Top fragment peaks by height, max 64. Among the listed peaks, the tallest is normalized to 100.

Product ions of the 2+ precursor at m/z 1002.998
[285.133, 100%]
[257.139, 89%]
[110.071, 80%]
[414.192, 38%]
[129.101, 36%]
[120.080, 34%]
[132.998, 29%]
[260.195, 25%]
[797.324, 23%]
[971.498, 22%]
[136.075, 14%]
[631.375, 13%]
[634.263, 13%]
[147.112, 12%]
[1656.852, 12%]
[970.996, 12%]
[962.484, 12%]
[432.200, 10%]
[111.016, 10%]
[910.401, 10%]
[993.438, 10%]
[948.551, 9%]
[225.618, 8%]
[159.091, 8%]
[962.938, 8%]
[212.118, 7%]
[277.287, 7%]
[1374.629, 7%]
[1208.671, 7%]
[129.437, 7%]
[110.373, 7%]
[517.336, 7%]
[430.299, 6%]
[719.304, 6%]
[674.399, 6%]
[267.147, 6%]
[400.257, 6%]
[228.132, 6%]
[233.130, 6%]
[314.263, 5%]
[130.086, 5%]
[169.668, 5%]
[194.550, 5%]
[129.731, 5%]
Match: HFFSDYLM(ox)GFINSGILK
Conf.: secure, 99%
Modifications: oxidation on M8; Chemical formula: C95H137N21O25S; Backbone bonds with an ion: 11 of 16; Protein: Lymphocyte antigen 6H (LY6H, O94772); Taxon: Homo sapiens; Precursor neutral mass: 2003.981 Da
Explained peaks:
| m/z | ion |
|---|---|
| 110.071 | imm(H) |
| 120.080 | imm(F) |
| 129.101 | y1-18 |
| 130.086 | y1-17 |
| 136.075 | imm(Y) |
| 147.112 | y1 |
| 228.132 | int. IN |
| 257.139 | a2 |
| 260.195 | y2 |
| 285.133 | b2 |
| 414.192 | b3-18 |
| 430.299 | y4 |
| 432.200 | b3 |
| 517.336 | y5 |
| 631.375 | y6 |
| 634.263 | b5 |
| 797.324 | b6 |
| 910.401 | b7 |
| 948.551 | y9 |
| 970.996 | precursor-64^2 |
| 971.498 | precursor-64^2 13C |
| 993.438 | b8-64 |
| 1208.671 | y11 |
| 1374.629 | b11 |
| 1656.852 | y15-64 |

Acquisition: Biological source: Homo sapiens. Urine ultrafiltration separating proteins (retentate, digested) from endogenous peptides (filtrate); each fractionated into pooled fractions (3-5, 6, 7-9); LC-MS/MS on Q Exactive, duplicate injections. Sample details: material: urine; clinical group: healthy; extract: protein fraction (ultrafiltration retentate, digested); fraction: fraction 7-9; method: LC-MS/MS, Q Exactive. Peptide fragmentation: HCD.